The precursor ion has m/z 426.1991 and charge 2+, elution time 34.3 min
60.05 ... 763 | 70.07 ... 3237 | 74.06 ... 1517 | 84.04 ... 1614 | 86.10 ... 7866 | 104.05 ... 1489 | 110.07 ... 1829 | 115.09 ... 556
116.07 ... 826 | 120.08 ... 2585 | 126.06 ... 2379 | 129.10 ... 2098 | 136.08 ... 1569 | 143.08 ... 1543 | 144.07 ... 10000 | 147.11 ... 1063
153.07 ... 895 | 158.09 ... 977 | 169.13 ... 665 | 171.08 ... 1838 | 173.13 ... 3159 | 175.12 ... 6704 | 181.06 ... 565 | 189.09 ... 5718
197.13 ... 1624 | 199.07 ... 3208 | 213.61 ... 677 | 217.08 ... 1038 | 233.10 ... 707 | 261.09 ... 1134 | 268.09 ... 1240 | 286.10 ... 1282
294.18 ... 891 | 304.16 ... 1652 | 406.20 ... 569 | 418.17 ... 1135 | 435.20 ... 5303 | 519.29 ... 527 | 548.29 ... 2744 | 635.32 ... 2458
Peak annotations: y1 = 175.12, y2 = 304.16, y3 = 435.20, y4 = 548.29, y5 = 635.32, b2 = 217.08, y1-NH3 = 158.09, y3-NH3 = 418.17, b2-H2O = 199.07, b3-H2O = 286.10, a2 = 189.09, ME-CO internal = 233.10, ME internal = 261.09, immonium S = 60.05, immonium T = 74.06, immonium E-H2O = 84.04, immonium L/I = 86.10, immonium M = 104.05
Sequence: DTSLMER (99%)
Mods: none | Explained intensity: 54% | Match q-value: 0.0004 | Protein: V-type proton ATPase catalytic subunit A (VMA1, P17255) | Location: 515-521 | Taxon: Saccharomyces cerevisiae | Neutral mass: 850.384 Da

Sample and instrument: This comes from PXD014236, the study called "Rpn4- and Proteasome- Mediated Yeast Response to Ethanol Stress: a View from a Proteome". Source organism: Saccharomyces cerevisiae. Sample conditions: medium: YPD. Peptides were generated by digestion with trypsin. For these measurements the instrument was Q Exactive HF.